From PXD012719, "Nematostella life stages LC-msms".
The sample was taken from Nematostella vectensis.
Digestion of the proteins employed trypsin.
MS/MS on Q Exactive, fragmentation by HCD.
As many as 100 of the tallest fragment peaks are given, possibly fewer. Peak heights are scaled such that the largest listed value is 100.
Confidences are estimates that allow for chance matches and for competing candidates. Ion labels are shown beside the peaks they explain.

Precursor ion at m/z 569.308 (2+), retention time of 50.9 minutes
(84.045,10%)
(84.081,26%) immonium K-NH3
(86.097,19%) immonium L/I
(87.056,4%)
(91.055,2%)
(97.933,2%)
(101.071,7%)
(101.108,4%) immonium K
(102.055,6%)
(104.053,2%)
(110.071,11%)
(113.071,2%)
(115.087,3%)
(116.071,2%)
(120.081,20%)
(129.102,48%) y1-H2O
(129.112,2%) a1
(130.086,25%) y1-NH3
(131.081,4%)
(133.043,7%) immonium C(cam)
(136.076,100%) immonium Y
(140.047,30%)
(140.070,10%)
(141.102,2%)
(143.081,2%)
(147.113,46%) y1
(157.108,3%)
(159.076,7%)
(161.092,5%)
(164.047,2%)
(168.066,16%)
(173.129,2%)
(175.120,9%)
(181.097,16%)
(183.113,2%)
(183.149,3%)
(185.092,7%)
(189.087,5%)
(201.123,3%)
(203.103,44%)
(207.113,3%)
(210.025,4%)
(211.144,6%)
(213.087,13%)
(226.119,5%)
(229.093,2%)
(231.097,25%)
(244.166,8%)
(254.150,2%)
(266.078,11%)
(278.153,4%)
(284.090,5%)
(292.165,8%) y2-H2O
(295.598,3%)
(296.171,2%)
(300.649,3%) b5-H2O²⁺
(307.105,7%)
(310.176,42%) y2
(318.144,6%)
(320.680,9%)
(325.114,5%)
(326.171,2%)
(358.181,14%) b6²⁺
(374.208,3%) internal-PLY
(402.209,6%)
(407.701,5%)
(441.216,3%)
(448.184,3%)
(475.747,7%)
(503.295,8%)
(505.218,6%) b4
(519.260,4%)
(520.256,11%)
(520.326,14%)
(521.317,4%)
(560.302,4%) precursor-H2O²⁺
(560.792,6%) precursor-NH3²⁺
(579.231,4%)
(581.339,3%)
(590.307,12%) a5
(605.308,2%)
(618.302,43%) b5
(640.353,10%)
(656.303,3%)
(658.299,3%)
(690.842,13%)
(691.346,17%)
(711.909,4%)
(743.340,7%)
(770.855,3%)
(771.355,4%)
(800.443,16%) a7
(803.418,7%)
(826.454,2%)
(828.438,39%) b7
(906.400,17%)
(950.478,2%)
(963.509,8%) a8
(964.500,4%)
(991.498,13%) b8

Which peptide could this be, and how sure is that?
1. RC(+57.02)TSIPLYK - confident